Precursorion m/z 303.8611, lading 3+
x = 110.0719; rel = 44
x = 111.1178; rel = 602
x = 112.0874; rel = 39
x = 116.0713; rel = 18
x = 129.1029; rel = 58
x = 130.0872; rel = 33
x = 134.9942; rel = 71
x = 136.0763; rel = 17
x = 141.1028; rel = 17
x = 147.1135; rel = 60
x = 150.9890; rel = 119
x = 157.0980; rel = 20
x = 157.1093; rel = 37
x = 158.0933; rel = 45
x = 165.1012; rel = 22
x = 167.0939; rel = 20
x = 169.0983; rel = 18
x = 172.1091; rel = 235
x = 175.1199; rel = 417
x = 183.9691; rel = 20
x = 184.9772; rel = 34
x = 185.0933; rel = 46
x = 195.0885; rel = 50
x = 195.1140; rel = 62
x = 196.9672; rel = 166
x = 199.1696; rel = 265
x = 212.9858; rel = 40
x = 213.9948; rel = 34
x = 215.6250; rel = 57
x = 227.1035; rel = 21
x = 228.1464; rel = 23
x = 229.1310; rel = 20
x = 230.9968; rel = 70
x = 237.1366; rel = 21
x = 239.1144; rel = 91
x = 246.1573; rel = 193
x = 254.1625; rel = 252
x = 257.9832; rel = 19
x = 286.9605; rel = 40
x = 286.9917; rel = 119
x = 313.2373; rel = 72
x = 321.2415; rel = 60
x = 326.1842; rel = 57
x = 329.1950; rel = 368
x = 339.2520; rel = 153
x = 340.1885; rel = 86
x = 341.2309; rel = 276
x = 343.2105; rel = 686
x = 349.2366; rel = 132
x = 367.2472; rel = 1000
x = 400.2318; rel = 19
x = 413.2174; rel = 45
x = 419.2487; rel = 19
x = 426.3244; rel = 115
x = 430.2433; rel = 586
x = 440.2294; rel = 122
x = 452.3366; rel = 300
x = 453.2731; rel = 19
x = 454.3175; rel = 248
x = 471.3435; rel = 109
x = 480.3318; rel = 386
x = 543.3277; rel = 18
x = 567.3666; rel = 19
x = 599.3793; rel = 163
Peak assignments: 112.0874: R-NH3 immonium, 141.1028: int(PA-CO), 157.0980: int(SP-CO), 157.1093: y1-H2O, 158.0933: y1-NH3, 169.0983: int(PA), 172.1091: y3 2+, 175.1199: y1, 185.0933: int(SP), 215.6250: y4 2+, 228.1464: y2-H2O, 229.1310: y2-NH3, 237.1366: b2-NH3, 246.1573: y2, 254.1625: b2, 326.1842: y3-NH3, 339.2520: a3, 343.2105: y3, 349.2366: b3-H2O, 367.2472: b3, 413.2174: y4-NH3, 430.2433: y4, 452.3366: a4, 480.3318: b4, 543.3277: y5, 567.3666: b5
Suggested sequence: RPLISPAR
Posterior probability: 0.99
Next best: -
Mods: none | Molecular formula: C40H72N14O10 | Precursor error: +6.5 ppm | Explained intensity: 56% | Protein match: Transmembrane protein 201 (TMEM201, Q5SNT2) | Position in protein: 525-532 | Organism: Homo sapiens | Neutral mass: 908.561 Da | Order not shown by the fragments: R1-P2

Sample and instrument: Sample origin: Homo sapiens. The protease here was trypsin. Ions fragmented via HCD.